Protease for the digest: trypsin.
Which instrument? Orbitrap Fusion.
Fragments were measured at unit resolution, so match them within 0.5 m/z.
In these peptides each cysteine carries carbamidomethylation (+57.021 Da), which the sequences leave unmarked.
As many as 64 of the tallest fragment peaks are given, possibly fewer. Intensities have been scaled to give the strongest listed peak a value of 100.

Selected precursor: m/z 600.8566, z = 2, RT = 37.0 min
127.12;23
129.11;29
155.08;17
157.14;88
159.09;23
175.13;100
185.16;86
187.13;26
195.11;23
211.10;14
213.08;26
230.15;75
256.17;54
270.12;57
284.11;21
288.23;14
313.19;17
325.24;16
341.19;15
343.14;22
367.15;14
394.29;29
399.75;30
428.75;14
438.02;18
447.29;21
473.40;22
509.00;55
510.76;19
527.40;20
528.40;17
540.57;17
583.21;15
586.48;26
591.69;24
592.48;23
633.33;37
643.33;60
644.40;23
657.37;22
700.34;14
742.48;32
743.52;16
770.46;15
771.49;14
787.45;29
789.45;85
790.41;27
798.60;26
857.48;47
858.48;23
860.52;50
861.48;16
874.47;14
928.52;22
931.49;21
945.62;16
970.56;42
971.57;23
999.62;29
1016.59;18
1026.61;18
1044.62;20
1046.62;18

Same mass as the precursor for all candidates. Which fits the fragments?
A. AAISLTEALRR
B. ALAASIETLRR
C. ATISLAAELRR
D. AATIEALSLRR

Candidate B, ALAASIETLRR. b and y ions matched: 8 for A, 13 for B, 3 for C and 3 for D.

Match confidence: almost certain
Marked peaks:
175.13	y1
157.14	a2
185.16	b2
509.00	y9^2
256.17	b3
787.45	y6
394.29	y6^2
928.52	y8-NH3
657.37	y5-NH3
473.40	y8^2
527.40	b6
1026.61	b10
1016.59	y9
438.02	y7^2
313.19	y2-H2O
945.62	y8
770.46	y6-NH3
874.47	y7